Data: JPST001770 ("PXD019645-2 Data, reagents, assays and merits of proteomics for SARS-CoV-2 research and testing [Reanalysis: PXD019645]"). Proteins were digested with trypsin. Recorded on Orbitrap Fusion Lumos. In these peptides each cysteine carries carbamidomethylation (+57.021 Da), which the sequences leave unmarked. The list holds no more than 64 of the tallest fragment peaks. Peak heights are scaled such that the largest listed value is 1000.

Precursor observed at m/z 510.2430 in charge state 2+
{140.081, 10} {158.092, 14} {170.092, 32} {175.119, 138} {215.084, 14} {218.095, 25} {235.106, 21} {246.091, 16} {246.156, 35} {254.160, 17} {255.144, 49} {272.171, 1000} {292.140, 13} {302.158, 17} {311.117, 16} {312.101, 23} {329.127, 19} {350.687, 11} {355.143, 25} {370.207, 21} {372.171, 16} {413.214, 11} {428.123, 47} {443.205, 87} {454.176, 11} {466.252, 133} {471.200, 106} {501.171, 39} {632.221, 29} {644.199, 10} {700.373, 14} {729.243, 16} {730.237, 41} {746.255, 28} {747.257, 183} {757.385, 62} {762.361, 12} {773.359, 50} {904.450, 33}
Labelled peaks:
175.119	y1
466.252	y4
757.385	y7
904.450	y8
235.106	a2
302.158	y5 2+
158.092	y1-NH3
700.373	y6
350.687	y6 2+
Proposed sequence: DFGPHPGHR
Posterior probability: 0.99
Mods: none | Calculated monoisotopic mass: 1018.4733 Da | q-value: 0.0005 | Neutral mass: 1018.471 Da